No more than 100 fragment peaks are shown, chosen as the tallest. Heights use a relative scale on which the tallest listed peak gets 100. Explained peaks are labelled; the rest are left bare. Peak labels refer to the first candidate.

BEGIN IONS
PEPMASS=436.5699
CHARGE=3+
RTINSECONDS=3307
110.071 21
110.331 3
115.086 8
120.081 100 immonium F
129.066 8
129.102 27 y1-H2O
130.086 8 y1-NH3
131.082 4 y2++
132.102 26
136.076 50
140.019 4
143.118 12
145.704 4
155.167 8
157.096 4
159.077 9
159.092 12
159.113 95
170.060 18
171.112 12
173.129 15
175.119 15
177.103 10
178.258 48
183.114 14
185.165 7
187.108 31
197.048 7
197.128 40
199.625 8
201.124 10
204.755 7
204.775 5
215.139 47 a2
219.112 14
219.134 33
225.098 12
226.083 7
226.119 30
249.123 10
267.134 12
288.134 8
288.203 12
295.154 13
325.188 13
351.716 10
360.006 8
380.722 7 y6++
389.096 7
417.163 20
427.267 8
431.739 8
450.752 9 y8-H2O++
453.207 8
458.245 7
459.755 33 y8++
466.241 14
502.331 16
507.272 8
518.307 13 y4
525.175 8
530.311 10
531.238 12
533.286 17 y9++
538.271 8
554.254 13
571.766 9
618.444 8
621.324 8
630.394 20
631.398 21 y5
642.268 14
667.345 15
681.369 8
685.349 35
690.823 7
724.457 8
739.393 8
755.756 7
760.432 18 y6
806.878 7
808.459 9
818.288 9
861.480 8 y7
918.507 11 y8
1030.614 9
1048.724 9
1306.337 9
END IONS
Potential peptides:
  EIFGTELTRNK | 99%
Elemental formula: C57H94N16O19 | Mass error: -0.2 ppm | Share of listed intensity explained: 24% | Backbone bonds with an ion: 7 of 10 | Taxon: Homo sapiens | Precursor neutral mass: 1306.688 Da

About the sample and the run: Source species: Homo sapiens. Conditions of this sample: clinical group: acute myeloid leukemia; extract: HLA-bound peptides (immunoprecipitation). The experiment did not involve protease digestion of the sample. The technique used to fragment the peptides was HCD.